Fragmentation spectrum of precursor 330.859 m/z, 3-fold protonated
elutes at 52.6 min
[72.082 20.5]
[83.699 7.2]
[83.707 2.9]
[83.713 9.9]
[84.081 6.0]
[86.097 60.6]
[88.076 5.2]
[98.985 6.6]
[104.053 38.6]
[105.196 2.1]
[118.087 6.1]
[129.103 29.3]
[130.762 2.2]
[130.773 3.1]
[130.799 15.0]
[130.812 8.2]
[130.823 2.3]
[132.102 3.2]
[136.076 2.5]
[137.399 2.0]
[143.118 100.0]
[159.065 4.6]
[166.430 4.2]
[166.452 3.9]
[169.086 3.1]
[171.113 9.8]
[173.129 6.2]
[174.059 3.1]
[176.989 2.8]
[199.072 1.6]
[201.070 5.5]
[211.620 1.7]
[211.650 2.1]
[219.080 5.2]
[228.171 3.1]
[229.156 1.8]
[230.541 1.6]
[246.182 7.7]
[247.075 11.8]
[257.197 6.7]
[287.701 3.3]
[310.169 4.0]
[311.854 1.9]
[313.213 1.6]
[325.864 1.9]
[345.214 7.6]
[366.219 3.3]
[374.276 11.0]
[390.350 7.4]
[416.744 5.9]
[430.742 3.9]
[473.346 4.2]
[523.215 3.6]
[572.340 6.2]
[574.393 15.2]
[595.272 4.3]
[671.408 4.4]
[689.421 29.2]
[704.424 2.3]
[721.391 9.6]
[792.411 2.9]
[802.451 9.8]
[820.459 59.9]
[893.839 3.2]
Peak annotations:
72.082,imm V
84.081,imm K-NH3
86.097,imm L/I
104.053,imm M
118.087,y1
143.118,a2
171.113,b2
219.080,int. MD-CO
228.171,y2-H2O
229.156,y2-NH3
246.182,y2
247.075,int. MD
257.197,int. KK
287.701,y5(2+)
311.854,y8(3+)
345.214,y6(2+)
374.276,y3
473.346,y4
574.393,y5
671.408,y6-H2O
689.421,y6
802.451,y7-H2O
820.459,y7
Suggested sequence: GLMDTVKKV
Chance of being right: 99%
PTMs: none | Monoisotopic mass: 989.5580 Da | Explained intensity: 68% | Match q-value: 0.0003 | Protein: Glucocorticoid modulatory element-binding protein 1 (GMEB1, Q9Y692) | Residues: 312-320 | Species: Homo sapiens | Neutral mass: 989.555 Da

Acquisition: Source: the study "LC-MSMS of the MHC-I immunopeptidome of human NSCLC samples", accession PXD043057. Origin (species): Homo sapiens. Recorded for this sample: material: lung tumor tissue; clinical group: non-small cell lung carcinoma; extract: MHC class I immunoprecipitation (W6/32), eluted peptides. Data were acquired on peptides that had not been treated with a protease. MS instrument: orbitrap.